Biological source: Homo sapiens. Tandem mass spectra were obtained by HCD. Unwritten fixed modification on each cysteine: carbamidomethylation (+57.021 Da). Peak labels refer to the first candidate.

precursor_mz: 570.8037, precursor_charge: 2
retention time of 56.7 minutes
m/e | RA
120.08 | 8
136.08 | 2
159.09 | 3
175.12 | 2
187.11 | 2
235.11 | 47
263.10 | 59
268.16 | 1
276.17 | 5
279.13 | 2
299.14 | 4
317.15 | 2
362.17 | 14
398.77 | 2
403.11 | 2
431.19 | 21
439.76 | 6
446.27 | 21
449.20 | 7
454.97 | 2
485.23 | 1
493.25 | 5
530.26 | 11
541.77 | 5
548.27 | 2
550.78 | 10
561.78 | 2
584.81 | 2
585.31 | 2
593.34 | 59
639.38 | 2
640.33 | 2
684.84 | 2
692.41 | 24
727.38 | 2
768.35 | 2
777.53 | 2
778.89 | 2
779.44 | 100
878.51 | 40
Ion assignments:
m/z 175.12: y1 +R
m/z 276.17: y2 +T
m/z 446.27: y4 +GI
m/z 593.34: y5 +F
m/z 692.41: y6 +V
m/z 779.44: y7 +S
m/z 878.51: y8 +V
m/z 439.76: y8++
m/z 263.10: b2 +DF
m/z 362.17: b3 +V
m/z 449.20: b4 +S
m/z 548.27: b5 +V
m/z 431.19: b4-H2O
m/z 530.26: b5-H2O
m/z 235.11: a2
m/z 187.11: internal VS
m/z 120.08: F immonium
Candidates, best first:
#1 DFVSVFGITR: very strong
Modified residues: none
Chemical formula: C53H81N13O15
Theoretical neutral mass: 1139.5975 Da
Mass error: -4.1 ppm
Share of listed intensity explained: 88%
Organism: Homo sapiens
Observed mass: 1139.593 Da
Residues the ladder does not order: D1-F2, G7-I8